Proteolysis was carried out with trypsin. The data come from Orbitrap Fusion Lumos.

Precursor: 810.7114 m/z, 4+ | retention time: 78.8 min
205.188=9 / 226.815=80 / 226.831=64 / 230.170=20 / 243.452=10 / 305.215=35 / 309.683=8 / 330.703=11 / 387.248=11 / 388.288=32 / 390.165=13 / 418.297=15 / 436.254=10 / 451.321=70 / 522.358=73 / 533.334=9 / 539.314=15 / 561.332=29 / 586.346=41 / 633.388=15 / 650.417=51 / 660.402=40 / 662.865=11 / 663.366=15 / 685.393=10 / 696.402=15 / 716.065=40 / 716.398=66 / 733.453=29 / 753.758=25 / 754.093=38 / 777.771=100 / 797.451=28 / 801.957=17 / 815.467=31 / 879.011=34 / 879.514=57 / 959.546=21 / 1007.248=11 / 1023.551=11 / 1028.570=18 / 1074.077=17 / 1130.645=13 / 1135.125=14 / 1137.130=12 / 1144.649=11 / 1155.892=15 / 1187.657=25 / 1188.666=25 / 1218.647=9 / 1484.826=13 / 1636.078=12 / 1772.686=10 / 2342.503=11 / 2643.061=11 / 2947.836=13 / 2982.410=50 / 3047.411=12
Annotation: 451.321 [y_1] | 522.358 [y_2] | 650.417 [y_3] | 797.451 [y_4] | 561.332 [b_3] | 660.402 [b_4] | 959.546 [b_7] | 1187.657 [b_9] | 662.865 [b_10++] | 879.011 [b_11++] | 586.346 [b_11+++] | 716.065 [b_14+++] | 753.758 [b_15+++] | 633.388 [y_3-NH3] | 733.453 [y_4-CH4SO] | 539.314 [y_7-NH3++] | 533.334 [a_3] | 390.165 [internal PYE] | 685.393 [internal DHK(+304.21)] | 305.215 [intact tag] | 663.366 [b_10++ iso1] | 716.398 [b_14+++ iso1] | 754.093 [b_15+++ iso1] | 879.514 [b_11++ iso1] | 1188.666 [b_9 iso1]
Rank 1: (+304.21)-AGQVLGELDHK(+304.21)PYEIALM(+15.99)QAK(+304.21) [almost certain]
Mods: a TMTpro tag on the N-terminus, a TMTpro tag on K11, oxidation on M18 and a TMTpro tag on K21
Formula: C127[13C]21H242N30[15N]6O41S
Precursor neutral mass: 3238.816 Da
Residues whose order the peaks leave open: A1-Q3, L5-E7, L8-D9, P12-E14, A16-L17